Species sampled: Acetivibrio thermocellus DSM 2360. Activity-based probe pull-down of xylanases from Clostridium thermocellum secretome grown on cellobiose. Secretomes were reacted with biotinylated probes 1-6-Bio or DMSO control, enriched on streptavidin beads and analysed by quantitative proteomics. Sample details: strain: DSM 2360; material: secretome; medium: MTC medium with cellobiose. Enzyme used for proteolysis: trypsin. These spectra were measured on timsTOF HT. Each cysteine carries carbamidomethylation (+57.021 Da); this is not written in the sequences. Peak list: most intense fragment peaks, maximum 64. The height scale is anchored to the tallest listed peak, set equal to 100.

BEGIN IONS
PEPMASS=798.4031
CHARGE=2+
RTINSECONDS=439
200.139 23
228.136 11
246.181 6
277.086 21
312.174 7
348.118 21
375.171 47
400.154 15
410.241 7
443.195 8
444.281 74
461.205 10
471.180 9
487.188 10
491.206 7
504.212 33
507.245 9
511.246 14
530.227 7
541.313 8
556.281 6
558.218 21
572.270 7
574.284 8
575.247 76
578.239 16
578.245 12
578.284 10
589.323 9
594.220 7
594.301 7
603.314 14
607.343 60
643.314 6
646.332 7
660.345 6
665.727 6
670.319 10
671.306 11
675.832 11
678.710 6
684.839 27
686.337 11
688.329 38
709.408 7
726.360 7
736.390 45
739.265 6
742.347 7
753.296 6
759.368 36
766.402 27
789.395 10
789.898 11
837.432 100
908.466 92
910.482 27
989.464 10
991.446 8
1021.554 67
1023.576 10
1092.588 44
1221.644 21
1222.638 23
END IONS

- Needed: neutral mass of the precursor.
  The neutral mass is 1594.792 Da, from (m/z − 1.00728) × 2.

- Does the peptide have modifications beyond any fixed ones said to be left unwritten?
  Yes (oxidation on M3).

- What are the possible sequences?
  NLM(+15.99)EALATEYPTVK - very high, 99%

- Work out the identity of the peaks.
  y2 +VK at 246.181 | y4 +PT at 444.281 | y5 +Y at 607.343 | y6 +E at 736.390 | y7 +T at 837.432 | y8 +A at 908.466 | y9 +L at 1021.554 | y10 +A at 1092.588 | y11 +E at 1221.644 | y12 2+ +M(+15.99) at 684.839 | b2 +NL at 228.136 | b3 +M(+15.99) at 375.171 | b4 +E at 504.212 | b5 +A at 575.247 | b6 +L at 688.329 | b7 +A at 759.368 | b9 +TE at 989.464 | y12-H2O 2+ at 675.832 | b4-NH3 at 487.188 | b5-CH4SO at 511.246 | b5-NH3 at 558.218 | b6-H2O at 670.319 | b6-NH3 at 671.306 | b7-NH3 at 742.347 | a2 at 200.139 | prec-CH4SO 2+ at 766.402 | prec-H2O 2+ at 789.395 | prec-NH3 2+ at 789.898 | int(M(+15.99)E) at 277.086 | int(LM(+15.99)EA) at 461.205 | y11 13C at 1222.638

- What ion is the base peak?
  The signal at m/z 837.432 corresponds to y7, namely the last 7 residues (TEYPTVK), charge 1+.